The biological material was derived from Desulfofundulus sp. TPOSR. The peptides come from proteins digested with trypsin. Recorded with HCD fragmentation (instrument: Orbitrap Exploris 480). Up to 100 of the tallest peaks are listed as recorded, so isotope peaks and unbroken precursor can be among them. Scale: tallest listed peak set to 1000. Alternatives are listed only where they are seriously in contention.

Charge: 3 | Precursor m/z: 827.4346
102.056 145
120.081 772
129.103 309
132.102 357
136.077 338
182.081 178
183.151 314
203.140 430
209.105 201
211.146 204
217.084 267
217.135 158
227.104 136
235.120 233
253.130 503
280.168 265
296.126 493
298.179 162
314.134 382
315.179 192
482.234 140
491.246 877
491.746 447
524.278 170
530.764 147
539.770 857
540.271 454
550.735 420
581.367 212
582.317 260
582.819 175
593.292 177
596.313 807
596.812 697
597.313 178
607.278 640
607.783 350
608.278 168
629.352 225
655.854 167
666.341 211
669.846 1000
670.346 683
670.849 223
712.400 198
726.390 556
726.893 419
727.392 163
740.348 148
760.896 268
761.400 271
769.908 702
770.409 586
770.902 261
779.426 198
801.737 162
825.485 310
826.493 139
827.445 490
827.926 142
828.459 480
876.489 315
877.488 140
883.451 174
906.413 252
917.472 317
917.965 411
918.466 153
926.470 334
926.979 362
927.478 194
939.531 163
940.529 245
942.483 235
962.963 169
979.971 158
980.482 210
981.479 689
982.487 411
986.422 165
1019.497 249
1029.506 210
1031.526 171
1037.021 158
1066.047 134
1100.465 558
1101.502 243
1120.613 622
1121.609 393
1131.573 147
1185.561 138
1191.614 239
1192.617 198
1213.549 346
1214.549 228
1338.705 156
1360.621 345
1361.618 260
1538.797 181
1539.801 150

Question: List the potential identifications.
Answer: RSEHGVISDPIFLSPESPISEAL
Probability correct: 99%
Alternatives: -

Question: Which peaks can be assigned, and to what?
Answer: imm(E) = 102.056, imm(F) = 120.081, y1 = 132.102, internal PI-CO = 183.151, y2 = 203.140, internal PI = 211.146, internal SE = 217.084, internal PE = 227.104, internal LSP-H2O = 280.168, internal SPE-H2O = 296.126, internal LSP = 298.179, internal SPE = 314.134, b9-H2O²⁺ = 482.234, b9²⁺ = 491.246, b9²⁺ iso1 = 491.746, internal PESPI = 524.278, b10-H2O²⁺ = 530.764, b10²⁺ = 539.770, b10²⁺ iso1 = 540.271, b11²⁺ = 596.313, b11²⁺ iso1 = 596.812, b11²⁺ iso2 = 597.313, y6 = 629.352, b6 = 666.341, b12²⁺ = 669.846, b12²⁺ iso1 = 670.346, b12²⁺ iso2 = 670.849, b13²⁺ = 726.390, b13²⁺ iso1 = 726.893, b13²⁺ iso2 = 727.392, b14-H2O²⁺ = 760.896, b14-H2O²⁺ iso1 = 761.400, b14²⁺ = 769.908, b14²⁺ iso1 = 770.409, b7 = 779.426, b17-H2O²⁺ = 917.472, b17-NH3²⁺ = 917.965, b17-NH3²⁺ iso1 = 918.466, b17²⁺ = 926.470, b17²⁺ iso1 = 926.979, b17²⁺ iso2 = 927.478, y9 = 942.483, b9 = 981.479, b9 iso1 = 982.487, y10 = 1029.506, b19²⁺ = 1031.526, b20-H2O²⁺ = 1066.047, b11 = 1191.614, b11 iso1 = 1192.617, b12 = 1338.705, b14 = 1538.797, b14 iso1 = 1539.801

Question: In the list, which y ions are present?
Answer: y1, y2, y6, y9 and y10.